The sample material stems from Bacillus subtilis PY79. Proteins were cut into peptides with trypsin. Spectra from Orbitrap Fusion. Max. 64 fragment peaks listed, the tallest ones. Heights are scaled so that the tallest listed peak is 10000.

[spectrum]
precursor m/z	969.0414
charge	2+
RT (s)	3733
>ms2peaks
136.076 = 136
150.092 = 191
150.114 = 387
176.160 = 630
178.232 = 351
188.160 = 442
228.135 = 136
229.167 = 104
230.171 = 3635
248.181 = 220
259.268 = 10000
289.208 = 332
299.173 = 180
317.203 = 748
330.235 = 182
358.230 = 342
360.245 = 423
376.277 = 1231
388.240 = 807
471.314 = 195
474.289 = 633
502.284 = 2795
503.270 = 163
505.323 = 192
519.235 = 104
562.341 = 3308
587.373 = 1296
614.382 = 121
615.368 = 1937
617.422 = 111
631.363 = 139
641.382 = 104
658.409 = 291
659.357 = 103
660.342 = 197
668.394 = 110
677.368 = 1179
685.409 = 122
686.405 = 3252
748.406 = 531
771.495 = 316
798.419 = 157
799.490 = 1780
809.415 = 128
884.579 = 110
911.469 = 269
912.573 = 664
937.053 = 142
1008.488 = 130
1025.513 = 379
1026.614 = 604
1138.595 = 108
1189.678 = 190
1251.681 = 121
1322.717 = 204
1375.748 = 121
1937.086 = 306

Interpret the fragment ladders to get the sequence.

Neutral precursor mass: 1936.068 Da, from m/z 969.0414 at charge 2+.

y ladder, starting at 19.018 for water plus a proton, read from the C-terminus:
y1 376.277: +357.259 = K(+229.16)
y2 505.323: +129.046 = E
y3 562.341: +57.018 = G
y4 677.368: +115.027 = D
y5 748.406: +71.038 = A
y6 911.469: +163.063 = Y
y7 1025.513: +114.044 = N
y8 1138.595: +113.082 = L/I
y9 1251.681: +113.086 = L/I
y10 1322.717: +71.036 = A
Last y -> MH+ (whole peptide): 614.36 = a stretch of undetermined residues

b ladder as read from the N-terminus, with a proton (1.007) as the base:
b1 317.203: +316.196 = S with the terminal +229.16
b2 388.240: +71.037 = A
b3 502.284: +114.044 = N
b4 615.368: +113.084 = L/I
b5 686.405: +71.037 = A
b6 799.490: +113.085 = L/I
b7 912.573: +113.083 = L/I
b8 1026.614: +114.041 = N
b9 1189.678: +163.064 = Y
b(n) 1375.748: +186.070 = a gap that fits W, or A + D, or E + G (order open)
MH+ less water exceeds the last b ion by 543.32, corresponding to a stretch of undetermined residues

The matched peptide reads (+229.16)-SANIALINYADGEK(+229.16) and has a calculated mass of 1936.067 Da. Telling L from I takes more than these masses.

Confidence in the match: high
Fragment ions: intact tag 230.171, y3+ 562.341, b5+ 686.405, b3+ 502.284, b4+ 615.368, b6+ 799.490, a4+ 587.373, y1+ 376.277, y4+ 677.368, b2+ 388.240, b1+ 317.203, b7+ 912.573, a3+ 474.289, b8+ 1026.614, y5+ 748.406, a2+ 360.245, y7+ 1025.513, a1+ 289.208, a6+ 771.495, precursor+ 1937.086, a5+ 658.409, y6+ 911.469, y10+ 1322.717, y4-NH3+ 660.342, y2+ 505.323, b9+ 1189.678, internal-ANI 299.173, immonium Y 136.076, internal-NI 228.135, y7-NH3+ 1008.488, y9+ 1251.681, b11+ 1375.748, b5-H2O+ 668.394, a7+ 884.579, y8+ 1138.595, y4-H2O+ 659.357